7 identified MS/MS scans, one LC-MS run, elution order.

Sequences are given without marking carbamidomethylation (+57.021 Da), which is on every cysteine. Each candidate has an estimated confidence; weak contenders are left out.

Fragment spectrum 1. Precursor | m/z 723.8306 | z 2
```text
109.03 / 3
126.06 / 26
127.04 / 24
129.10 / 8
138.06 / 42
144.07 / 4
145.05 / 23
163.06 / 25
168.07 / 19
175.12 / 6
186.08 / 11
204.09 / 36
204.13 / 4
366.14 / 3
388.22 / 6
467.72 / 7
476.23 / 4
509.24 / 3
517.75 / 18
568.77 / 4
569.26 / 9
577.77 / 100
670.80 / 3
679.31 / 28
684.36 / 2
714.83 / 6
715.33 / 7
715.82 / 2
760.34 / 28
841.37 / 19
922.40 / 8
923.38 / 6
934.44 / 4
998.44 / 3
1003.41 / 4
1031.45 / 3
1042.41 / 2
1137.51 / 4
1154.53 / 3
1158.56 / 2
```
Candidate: QCCGTRPQAPSGK
Chance of being right: 90%
Bonds covered: 4 of 12; Source protein: Solute carrier family 30 member 1 (SLC30A1, A0ABI7W8V7); Residues: 441-453; Taxon: Felis catus; Residues whose order the peaks leave open: Q1-C2, C3-R6, P7-A9, P10-S11, G12-K13
What each peak is: y2 = 204.13, y4 = 388.22, y7 = 684.36, y11 = 1158.56, y1-H2O = 129.10, b9-NH3 = 1042.41, p-H2O++ = 714.83, p-NH3++ = 715.33

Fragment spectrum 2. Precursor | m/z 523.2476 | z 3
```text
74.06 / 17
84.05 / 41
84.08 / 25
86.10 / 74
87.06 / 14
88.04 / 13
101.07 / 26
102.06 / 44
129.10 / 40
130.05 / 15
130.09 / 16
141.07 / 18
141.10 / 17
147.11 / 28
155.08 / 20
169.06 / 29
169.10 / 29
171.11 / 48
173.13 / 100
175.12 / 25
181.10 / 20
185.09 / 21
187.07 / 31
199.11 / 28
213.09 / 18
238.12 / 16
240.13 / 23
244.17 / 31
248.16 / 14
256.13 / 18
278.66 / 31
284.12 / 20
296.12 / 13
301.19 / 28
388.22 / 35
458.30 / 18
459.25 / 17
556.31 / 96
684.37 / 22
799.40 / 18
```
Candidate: EGEGPTPTDGAPASGPK
Chance of being right: 99%
Bonds covered: 9 of 16; Source protein: Neuromodulin (GAP43, Q6S9D9); Residues: 82-98; Taxon: Felis catus; Residues whose order the peaks leave open: E1-G2, E3-T8, G10-A11
What each peak is: y1 = 147.11, y1++ = 74.06, y2 = 244.17, y3 = 301.19, y4 = 388.22, y5 = 459.25, y6 = 556.31, y6++ = 278.66, y8 = 684.37, y9 = 799.40, b2 = 187.07, y1-H2O = 129.10, y1-NH3 = 130.09, b2-H2O = 169.06, a1 = 102.06, internal GPT-H2O = 238.12, internal APA = 240.13, internal GPT = 256.13, internal EGP = 284.12, Imm-E-H2O = 84.05, Imm-K-NH3 = 84.08, Imm-D = 88.04

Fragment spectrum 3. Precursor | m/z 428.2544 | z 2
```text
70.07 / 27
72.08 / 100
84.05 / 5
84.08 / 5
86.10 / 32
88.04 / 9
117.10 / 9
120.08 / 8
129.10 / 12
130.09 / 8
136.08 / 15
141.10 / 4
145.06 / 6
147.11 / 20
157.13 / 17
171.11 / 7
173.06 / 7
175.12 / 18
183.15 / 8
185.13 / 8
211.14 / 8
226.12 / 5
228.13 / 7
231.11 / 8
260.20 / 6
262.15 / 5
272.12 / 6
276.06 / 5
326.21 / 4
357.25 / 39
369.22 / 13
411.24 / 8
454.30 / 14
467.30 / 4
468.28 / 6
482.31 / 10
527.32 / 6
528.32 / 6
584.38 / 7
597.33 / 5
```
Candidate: DGVVQPLK
Chance of being right: 98%
Bonds covered: 5 of 7; Source protein: Fatty acid synthase (FASN, A0ABI7YDG3); Residues: 1975-1982; Taxon: Felis catus; Residues whose order the peaks leave open: D1-G2, V4-Q5
What each peak is: y1 = 147.11, y2 = 260.20, y3 = 357.25, y5 = 584.38, b2 = 173.06, b3 = 272.12, y1-H2O = 129.10, y1-NH3 = 130.09, y4-H2O = 467.30, y4-NH3 = 468.28, a1 = 88.04, a2 = 145.06, internal PL-CO = 183.15, internal PL = 211.14, internal QP = 226.12, internal VQ = 228.13, Imm-P = 70.07, Imm-V = 72.08, Imm-Q-NH3 = 84.05, Imm-K-NH3 = 84.08, Imm-L/I = 86.10

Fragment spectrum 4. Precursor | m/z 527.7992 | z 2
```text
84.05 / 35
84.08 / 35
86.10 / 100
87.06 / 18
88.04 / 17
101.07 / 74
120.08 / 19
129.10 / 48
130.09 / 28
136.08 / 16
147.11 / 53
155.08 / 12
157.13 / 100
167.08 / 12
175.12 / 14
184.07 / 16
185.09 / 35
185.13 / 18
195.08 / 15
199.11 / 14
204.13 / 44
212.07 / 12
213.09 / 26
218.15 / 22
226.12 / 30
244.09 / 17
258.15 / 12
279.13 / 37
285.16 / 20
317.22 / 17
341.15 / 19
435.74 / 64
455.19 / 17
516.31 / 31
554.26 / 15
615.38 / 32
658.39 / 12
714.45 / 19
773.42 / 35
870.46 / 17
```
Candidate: DPQVVGQLAK
Chance of being right: 99%
Bonds covered: 6 of 9; Source protein: Succinate--CoA ligase [ADP-forming] subunit beta, mitochondrial (SUCLG2, A0ABI7W6B3); Residues: 109-118; Taxon: Felis catus; Residues whose order the peaks leave open: D1-P2, G6-L8
What each peak is: y1 = 147.11, y2 = 218.15, y5 = 516.31, y6 = 615.38, y7 = 714.45, b2 = 213.09, b3 = 341.15, y1-H2O = 129.10, y1-NH3 = 130.09, b2-H2O = 195.08, a1 = 88.04, a2 = 185.09, internal VGQ = 285.16, Imm-Q-NH3 = 84.05, Imm-K-NH3 = 84.08, Imm-L/I = 86.10, Imm-Q = 101.07

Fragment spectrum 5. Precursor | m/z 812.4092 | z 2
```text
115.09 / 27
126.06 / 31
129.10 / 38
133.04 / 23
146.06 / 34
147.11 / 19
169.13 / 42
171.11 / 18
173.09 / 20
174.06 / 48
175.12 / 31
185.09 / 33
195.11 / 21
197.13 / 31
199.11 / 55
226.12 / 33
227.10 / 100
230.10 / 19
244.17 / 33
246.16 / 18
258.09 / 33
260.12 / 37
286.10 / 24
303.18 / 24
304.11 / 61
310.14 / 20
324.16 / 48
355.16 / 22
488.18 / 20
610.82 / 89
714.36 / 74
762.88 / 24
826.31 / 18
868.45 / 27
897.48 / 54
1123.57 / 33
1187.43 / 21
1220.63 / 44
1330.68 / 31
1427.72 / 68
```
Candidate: TSDVPPEPLASPEQR selected as M+1
Chance of being right: 90%
Bonds covered: 6 of 14; Residues whose order the peaks leave open: T1-D3, P6-E7, P8-E13
What each peak is: y1 = 175.12, y2 = 303.18, y8 = 897.48, y10 = 1123.57, y11 = 1220.63, y11++ = 610.82, b3 = 304.11, b3-H2O = 286.10, internal PPE = 324.16, internal PEQ = 355.16

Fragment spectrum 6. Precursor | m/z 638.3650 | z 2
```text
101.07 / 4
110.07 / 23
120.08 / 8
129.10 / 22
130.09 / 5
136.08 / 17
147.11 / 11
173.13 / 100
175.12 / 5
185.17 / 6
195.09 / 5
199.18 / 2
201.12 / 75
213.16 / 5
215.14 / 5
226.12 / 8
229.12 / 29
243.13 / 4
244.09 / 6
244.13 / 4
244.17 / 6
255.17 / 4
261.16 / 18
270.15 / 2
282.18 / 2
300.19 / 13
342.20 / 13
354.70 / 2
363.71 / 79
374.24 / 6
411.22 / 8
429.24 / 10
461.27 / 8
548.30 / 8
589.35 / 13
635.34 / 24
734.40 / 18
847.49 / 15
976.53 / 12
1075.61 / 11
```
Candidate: SIVELVSSSLNK
Chance of being right: 99%
Bonds covered: 10 of 11; Source protein: inorganic diphosphatase (PPA2, A0ABI7ZF46); Residues: 315-326; Taxon: Felis catus; Residues whose order the peaks leave open: S1-I2
What each peak is: y1 = 147.11, y2 = 261.16, y3 = 374.24, y4 = 461.27, y5 = 548.30, y6 = 635.34, y7 = 734.40, y8 = 847.49, y9 = 976.53, b2 = 201.12, b3 = 300.19, b4 = 429.24, y1-H2O = 129.10, y1-NH3 = 130.09, y2-NH3 = 244.13, b3-H2O = 282.18, b4-H2O = 411.22, a2 = 173.13, internal IV-CO = 185.17, internal IV = 213.16, internal EL-CO = 215.14, internal VE = 229.12, internal EL = 243.13, internal IVE = 342.20

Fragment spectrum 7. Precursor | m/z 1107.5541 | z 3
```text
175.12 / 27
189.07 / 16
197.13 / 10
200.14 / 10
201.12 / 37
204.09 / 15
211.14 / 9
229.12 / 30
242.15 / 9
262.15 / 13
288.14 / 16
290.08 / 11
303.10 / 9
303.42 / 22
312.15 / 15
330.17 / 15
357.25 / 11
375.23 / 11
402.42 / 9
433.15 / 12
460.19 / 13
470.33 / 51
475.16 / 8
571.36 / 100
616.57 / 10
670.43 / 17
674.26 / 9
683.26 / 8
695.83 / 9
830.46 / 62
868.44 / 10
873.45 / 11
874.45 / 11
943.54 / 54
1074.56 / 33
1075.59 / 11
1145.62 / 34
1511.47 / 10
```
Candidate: DLTSEDVQQLQSMLGCELQAMLCVPVISR
Chance of being right: 90%
Bonds covered: 10 of 28; Source protein: Phosphodiesterase (PDE2A, A0ABI7ZMG5); Residues: 311-339; Taxon: Felis catus; Residues whose order the peaks leave open: D1-L2, S4-Q19, A20-M21, P25-V26
What each peak is: y1 = 175.12, y2 = 262.15, y3 = 375.23, y5 = 571.36, y6 = 670.43, y7 = 830.46, y8 = 943.54, y10 = 1145.62, b2 = 229.12, b3 = 330.17, b3-H2O = 312.15, a2 = 201.12, internal VP = 197.13, internal QL = 242.15, internal TSED = 433.15

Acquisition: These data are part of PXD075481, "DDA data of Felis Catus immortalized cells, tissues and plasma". The analysed material came from Felis catus. Resource study building a PeptideAtlas of the domestic cat proteome from immortalized feline cell lines, several tissues and serum using DDA proteomics. Tissues come from a single healthy cat, acquired as technical replicate runs; the aim is identification coverage, not comparison between groups. Tissue homogenized in 8 M urea, reduced (TCEP), alkylated (iodoacetamide), trypsin digested, C18 cleaned; nanoLC DDA on Q Exactive HF, mostly 4 h gradients, three replicate runs per tissue. Conditions of this sample: material: brain tissue; health: healthy. Protease for the digest: trypsin. Instrument = Q Exactive HF; fragmentation = HCD.